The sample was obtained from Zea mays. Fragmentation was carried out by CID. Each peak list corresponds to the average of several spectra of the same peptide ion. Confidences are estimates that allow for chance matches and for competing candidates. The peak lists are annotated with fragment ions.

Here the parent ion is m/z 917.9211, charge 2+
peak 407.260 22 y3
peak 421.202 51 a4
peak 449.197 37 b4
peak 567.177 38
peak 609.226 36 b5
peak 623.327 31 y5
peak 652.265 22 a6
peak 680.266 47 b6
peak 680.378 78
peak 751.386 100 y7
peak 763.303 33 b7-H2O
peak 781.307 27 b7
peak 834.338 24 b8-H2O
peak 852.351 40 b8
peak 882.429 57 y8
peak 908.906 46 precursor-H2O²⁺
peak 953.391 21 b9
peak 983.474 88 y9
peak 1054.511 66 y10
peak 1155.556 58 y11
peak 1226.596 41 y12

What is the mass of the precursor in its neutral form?
Taking the proton mass 1.00728 off the m/z and then multiplying by 2 gives 1833.828 Da.

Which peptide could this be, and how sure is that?
IDGYC(+57.02)ATATMGASEFIK (confidence 0.99)

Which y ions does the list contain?
y3, y5, y7, y8, y9, y10, y11 and y12.